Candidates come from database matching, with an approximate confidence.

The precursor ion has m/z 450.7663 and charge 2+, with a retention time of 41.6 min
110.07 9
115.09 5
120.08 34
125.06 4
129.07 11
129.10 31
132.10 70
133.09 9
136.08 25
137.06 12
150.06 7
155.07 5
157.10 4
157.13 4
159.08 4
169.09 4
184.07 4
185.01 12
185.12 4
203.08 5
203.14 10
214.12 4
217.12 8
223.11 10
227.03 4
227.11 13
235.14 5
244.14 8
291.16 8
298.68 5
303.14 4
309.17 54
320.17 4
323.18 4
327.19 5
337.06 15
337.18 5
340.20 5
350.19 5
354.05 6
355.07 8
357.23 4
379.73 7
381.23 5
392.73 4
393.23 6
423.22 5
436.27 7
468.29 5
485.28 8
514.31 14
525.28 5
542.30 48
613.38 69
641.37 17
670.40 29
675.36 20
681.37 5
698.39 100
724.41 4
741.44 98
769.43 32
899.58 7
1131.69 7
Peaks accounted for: y1 = 132.10 | y2 = 203.14 | b2 = 244.14 | b3 = 357.23 | b4 = 485.28 | b5 = 542.30 | b6 = 641.37 | b7 = 698.39 | b8 = 769.43 | b2-NH3 = 227.11 | b3-NH3 = 340.20 | b5-NH3 = 525.28 | b7-NH3 = 681.37 | a5 = 514.31 | a6 = 613.38 | a7 = 670.40 | a8 = 741.44 | int GVG = 214.12
Matches: {"SRLQGVGAL": 0.99}
Calculated monoisotopic mass: 899.5189 Da
Bond coverage: 7 of 8
Precursor neutral mass: 899.518 Da

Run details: The sample comes from Homo sapiens. No protease step here; the peptides were measured undigested. Analysis was carried out on orbitrap.